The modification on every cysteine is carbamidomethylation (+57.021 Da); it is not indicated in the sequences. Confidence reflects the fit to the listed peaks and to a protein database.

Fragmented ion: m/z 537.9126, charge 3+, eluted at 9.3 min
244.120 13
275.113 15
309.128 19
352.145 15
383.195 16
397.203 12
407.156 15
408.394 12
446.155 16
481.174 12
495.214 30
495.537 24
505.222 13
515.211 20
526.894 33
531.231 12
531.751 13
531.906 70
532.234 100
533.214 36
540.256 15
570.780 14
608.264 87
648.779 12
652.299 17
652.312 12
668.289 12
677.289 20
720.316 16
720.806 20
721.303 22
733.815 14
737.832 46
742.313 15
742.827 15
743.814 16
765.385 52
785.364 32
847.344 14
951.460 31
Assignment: HGNSHQGEPRDYSK - 90%
Elemental formula: C66H98N24O24
Calculated mass: 1610.7186 Da
Mass error: -1.6 ppm
Backbone bonds with an ion: 6 of 13
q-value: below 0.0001
Protein match: Keratin, type I cytoskeletal 10 (KRT10, P13645)
Species: Homo sapiens
Neutral mass: 1610.716 Da
Residues the ladder does not order: G2-N3, S4-H5, G7-E8, P9-D11, Y12-K14
Assigned peaks:
b3: 309.128
y6++: 383.195
y3: 397.203
y4-NH3: 495.214
a5: 505.222
b5-H2O: 515.211
y9-NH3++: 531.751
prec-H2O+++: 531.906
prec-NH3+++: 532.234
b5: 533.214
y9++: 540.256
b11++: 608.264
y11++: 652.299
y13++: 737.832
y6: 765.385
b8: 847.344
y8: 951.460

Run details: Sample source (organism): Homo sapiens. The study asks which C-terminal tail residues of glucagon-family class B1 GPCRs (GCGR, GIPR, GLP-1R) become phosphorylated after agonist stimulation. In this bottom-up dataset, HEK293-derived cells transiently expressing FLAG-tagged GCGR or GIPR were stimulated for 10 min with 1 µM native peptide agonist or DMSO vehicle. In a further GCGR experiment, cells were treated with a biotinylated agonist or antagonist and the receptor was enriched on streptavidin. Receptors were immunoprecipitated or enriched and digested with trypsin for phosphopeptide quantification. Experimental condition: strain: FreeStyle 293-F; material: cells; treatment: vehicle (DMSO); time: 10 min. The digest was prepared with trypsin.